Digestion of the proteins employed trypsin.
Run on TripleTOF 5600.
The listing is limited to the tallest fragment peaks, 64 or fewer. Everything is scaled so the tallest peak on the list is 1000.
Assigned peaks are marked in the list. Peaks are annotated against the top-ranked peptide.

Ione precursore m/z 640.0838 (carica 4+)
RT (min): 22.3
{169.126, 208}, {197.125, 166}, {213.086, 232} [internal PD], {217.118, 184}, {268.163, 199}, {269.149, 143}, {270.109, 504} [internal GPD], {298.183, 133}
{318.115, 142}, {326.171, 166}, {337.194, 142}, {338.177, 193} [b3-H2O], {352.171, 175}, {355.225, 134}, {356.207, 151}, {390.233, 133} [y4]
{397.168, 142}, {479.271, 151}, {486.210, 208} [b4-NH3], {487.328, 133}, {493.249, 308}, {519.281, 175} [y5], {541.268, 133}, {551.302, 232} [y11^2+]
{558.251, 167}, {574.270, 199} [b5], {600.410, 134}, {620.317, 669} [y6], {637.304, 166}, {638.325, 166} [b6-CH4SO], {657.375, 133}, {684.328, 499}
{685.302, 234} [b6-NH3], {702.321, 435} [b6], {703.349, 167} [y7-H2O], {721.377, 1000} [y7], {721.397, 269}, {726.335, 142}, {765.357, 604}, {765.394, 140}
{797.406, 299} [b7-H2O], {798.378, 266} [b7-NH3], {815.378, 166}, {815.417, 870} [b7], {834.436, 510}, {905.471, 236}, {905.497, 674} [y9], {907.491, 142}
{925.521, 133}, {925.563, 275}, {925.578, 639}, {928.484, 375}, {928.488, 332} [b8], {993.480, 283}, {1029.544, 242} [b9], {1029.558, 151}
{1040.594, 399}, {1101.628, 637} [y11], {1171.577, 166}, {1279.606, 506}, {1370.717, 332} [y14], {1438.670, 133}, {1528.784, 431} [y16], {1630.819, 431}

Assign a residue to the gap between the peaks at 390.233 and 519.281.
gap=129.048; residue=glutamate (E); residue mass=129.043

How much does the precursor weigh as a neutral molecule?
(m/z − 1.00728) × 4 = 2556.306 Da.

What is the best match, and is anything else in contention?
#1 QLNM(ox)AQIITSAGPDPVAITTESVGK	secure